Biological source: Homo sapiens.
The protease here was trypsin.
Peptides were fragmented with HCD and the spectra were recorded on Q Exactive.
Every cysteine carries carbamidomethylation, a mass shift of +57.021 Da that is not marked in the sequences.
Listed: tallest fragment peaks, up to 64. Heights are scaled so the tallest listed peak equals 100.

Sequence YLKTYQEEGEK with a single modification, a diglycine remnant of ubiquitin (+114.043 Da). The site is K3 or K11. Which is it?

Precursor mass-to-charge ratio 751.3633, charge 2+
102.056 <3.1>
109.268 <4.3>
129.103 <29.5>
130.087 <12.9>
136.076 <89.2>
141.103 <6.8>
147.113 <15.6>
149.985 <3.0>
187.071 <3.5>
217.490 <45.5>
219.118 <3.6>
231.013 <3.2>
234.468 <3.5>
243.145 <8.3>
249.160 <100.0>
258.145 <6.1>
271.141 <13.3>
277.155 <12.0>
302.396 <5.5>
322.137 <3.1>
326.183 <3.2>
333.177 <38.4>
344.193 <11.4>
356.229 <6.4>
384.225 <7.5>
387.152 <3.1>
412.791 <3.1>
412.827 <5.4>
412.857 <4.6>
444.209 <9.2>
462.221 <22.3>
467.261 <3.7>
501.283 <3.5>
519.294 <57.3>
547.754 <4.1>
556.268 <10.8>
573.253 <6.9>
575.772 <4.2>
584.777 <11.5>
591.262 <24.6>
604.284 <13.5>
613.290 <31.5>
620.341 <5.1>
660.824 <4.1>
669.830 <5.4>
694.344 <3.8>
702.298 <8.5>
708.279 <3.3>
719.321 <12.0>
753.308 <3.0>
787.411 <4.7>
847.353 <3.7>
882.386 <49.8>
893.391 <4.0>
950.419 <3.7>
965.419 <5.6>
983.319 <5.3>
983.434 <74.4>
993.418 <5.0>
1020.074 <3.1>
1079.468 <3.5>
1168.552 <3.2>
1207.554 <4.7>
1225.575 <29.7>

The modification resides on K3; written in full, YLK[GG]TYQEEGEK. A fit to b3 at 519.294, y7 at 882.386 and y8 at 983.434 is obtained with K3 and not with K11.

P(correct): 99%
Ion assignments: 147.113: y1 | 333.177: y3 | 462.221: y4 | 591.262: y5 | 719.321: y6 | 882.386: y7 | 983.434: y8 | 1225.575: y9 | 613.290: y9 2+ | 669.830: y10 2+ | 277.155: b2 | 519.294: b3 | 620.341: b4 | 129.103: y1-H2O | 130.087: y1-NH3 | 258.145: y2-H2O | 444.209: y4-H2O | 573.253: y5-H2O | 702.298: y6-NH3 | 965.419: y8-H2O | 1207.554: y9-H2O | 604.284: y9-H2O 2+ | 660.824: y10-H2O 2+ | 501.283: b3-H2O | 249.160: a2 | 187.071: internal EG | 326.183: internal K[GG]T-H2O | 344.193: internal K[GG]T | 356.229: internal LK[GG] | 387.152: internal QEE | 102.056: imm. E | 136.076: imm. Y